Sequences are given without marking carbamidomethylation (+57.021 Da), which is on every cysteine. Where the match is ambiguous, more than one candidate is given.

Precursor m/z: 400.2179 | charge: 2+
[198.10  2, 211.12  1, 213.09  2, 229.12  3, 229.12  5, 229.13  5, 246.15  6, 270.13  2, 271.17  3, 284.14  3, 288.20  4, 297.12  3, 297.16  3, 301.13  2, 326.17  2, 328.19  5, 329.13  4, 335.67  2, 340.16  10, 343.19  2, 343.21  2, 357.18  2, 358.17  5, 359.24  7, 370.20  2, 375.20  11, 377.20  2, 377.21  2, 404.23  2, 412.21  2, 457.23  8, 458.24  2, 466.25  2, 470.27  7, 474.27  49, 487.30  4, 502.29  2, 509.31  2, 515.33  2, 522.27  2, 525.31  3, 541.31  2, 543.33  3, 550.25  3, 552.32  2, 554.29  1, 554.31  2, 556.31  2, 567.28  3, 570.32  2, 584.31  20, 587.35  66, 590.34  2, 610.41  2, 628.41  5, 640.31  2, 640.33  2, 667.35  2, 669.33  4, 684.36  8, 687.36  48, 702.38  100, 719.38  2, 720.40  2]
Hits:
1) PDIVEAR	80%
2) PDLVEAR	15%
Leucine and isoleucine cannot be told apart here.
Measured neutral mass: 798.421 Da
Interpreted peaks, assuming the first: 702.38 (y6); 587.35 (y5); 474.27 (y4); 375.20 (y3); 684.36 (y6-H2O); 457.23 (int DIVE); 246.15 (y2); 229.12 (y4-NH3(2+)); 229.13 (y2-NH3); 358.17 (y3-NH3); 328.19 (int DIV); 570.32 (y5-NH3); 357.18 (y3-H2O); 326.17 (b3); 213.09 (b2); 554.29 (b5)

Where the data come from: In terms of species, the sample is from Caulobacter vibrioides NA1000. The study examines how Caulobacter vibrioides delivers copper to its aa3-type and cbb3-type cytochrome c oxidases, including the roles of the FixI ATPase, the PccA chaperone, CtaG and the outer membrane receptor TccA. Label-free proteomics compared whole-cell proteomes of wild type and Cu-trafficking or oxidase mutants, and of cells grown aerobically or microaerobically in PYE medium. Experimental condition: strain: NA1000; material: whole cells. enzyme=trypsin. These spectra were measured on timsTOF Pro.